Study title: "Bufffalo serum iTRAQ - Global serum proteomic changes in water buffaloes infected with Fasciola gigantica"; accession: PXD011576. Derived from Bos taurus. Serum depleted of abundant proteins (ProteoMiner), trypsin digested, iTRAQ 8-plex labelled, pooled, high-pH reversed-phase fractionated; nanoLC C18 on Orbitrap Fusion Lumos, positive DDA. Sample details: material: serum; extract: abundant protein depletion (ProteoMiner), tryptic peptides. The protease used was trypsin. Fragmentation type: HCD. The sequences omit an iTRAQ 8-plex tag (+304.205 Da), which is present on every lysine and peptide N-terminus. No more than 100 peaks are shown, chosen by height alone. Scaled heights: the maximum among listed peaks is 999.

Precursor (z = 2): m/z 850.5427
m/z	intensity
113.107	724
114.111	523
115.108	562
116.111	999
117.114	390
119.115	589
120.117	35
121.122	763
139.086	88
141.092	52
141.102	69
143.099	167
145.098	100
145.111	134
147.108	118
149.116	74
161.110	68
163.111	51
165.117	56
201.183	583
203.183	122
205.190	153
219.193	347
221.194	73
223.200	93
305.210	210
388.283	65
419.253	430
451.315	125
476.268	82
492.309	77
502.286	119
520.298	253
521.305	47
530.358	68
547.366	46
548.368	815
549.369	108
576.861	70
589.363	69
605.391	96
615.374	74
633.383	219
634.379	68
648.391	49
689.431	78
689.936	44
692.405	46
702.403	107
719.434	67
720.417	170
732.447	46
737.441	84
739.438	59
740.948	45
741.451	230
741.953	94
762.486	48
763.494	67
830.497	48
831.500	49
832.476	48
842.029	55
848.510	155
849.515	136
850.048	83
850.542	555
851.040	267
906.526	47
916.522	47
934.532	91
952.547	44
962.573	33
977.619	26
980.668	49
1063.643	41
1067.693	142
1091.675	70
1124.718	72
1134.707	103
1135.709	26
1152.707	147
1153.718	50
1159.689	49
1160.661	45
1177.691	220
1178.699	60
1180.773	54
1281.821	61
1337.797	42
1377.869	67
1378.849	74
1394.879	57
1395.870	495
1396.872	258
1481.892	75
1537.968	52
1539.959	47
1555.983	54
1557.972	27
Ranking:
1. NTISKPK (35%)
2. TNISKPK (35%)
The order of two neighbouring residues is in doubt.
Annotated peaks, assuming the first:
reporter: 113.107
reporter: 114.111
reporter: 115.108
reporter: 116.111
reporter: 117.114
reporter: 119.115
reporter: 120.117
reporter: 121.122
cleaved tag: 305.210
b_1: 419.253
y_1: 451.315
a_2: 492.309
b_2-H2O: 502.286
b_2: 520.298
b_2 13C: 521.305
y_2-H2O: 530.358
y_2: 548.368
y_2 13C: 549.369
b_5++: 576.861
a_3: 605.391
b_3-H2O: 615.374
b_3: 633.383
b_4-H2O: 702.403
b_4: 720.417
parent-NH3++: 842.029
parent++: 850.542
parent++ 13C: 851.040
y_3: 980.668
y_4: 1067.693
a_5: 1124.718
b_5-H2O: 1134.707
b_5-H2O 13C: 1135.709
b_5: 1152.707
b_5 13C: 1153.718
y_5: 1180.773
y_6: 1281.821